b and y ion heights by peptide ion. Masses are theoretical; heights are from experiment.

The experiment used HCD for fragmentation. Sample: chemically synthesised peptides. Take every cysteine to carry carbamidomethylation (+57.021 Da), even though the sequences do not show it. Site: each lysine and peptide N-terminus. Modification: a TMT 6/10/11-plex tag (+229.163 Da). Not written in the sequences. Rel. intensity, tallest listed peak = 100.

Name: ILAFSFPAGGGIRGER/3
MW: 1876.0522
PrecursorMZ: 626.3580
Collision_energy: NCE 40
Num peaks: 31
175.119 51 y1+
259.146 3 y4++
304.162 2 y2+
343.254 63 b1+
344.198 2 y6++
361.183 17 y3+
372.709 3 y7++
401.220 15 y8++
436.738 3 y9++
456.338 53 b2+
485.265 62 y10++
517.284 2 y4+
527.375 100 b3+
558.799 12 y11++
602.315 11 y12++
674.444 69 b4+
675.849 12 y13++
687.390 1 y6+
711.368 21 y14++
761.476 77 b5+
767.910 30 y15++
787.456 1 b14++
801.433 11 y8+
851.978 10 b15++
872.470 12 y9+
908.544 13 b6+
969.522 40 y10+
1116.591 5 y11+
1203.623 8 y12+
1350.691 4 y13+
1421.728 3 y14+

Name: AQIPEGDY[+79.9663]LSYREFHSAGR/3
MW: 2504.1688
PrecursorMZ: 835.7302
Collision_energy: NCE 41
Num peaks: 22
175.119 35 y1+
232.140 8 y2+
264.138 2 y5++
301.207 41 b1+
303.178 8 y3+
390.210 18 y4+
429.266 100 b2+
480.244 6 y8++
527.268 12 y5+
542.350 49 b3+
561.776 3 y9++
605.292 4 y10++
639.403 8 b4+
661.834 2 y11++
674.337 11 y6+
768.445 6 b5+
783.348 9 y12++
803.379 12 y7+
869.373 4 y14++
916.427 4 b13++
940.494 12 b7+
1183.523 3 b8+

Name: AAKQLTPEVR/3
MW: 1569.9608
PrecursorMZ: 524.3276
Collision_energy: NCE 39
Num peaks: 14
175.119 51 y1+
274.187 100 y2+
301.207 11 b1+
365.255 8 b3++
372.244 3 b2+
429.284 25 b4++
485.826 30 b5++
500.283 12 y4+
536.350 66 b6++
600.369 6 y8++
601.330 6 y5+
649.398 88 b8++
698.932 12 b9++
714.414 5 y6+

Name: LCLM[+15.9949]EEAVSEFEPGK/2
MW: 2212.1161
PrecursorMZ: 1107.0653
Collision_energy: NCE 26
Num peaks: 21
343.254 8 b1+
376.276 5 y1+
503.285 6 b2+
530.350 100 y3+
616.369 7 b3+
659.393 12 y4+
763.404 8 b4+
806.461 14 y5+
892.447 9 b5+
935.504 9 y6+
1021.490 13 b6+
1022.536 41 y7+
1092.527 14 b7+
1121.604 13 y8+
1191.595 27 b8+
1278.627 6 b9+
1321.684 7 y10+
1407.670 9 b10+
1450.726 6 y11+
1554.738 8 b11+
1683.781 45 b12+

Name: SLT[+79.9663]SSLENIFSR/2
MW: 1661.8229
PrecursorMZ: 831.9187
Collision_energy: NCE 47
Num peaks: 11
175.119 78 y1+
262.151 20 y2+
317.202 100 b1+
409.219 24 y3+
430.286 30 b2+
522.303 15 y4+
636.346 47 y5+
765.389 10 y6+
878.473 8 y7+
965.505 9 y8+
1052.537 13 y9+

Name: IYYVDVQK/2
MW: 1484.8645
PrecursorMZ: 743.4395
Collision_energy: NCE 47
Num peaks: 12
343.254 100 b1+
376.276 38 y1+
504.334 20 y2+
506.318 61 b2+
603.403 17 y3+
669.381 25 b3+
718.430 8 y4+
768.449 6 b4+
817.498 4 y5+
883.476 22 b5+
980.561 1 y6+
1143.625 1 y7+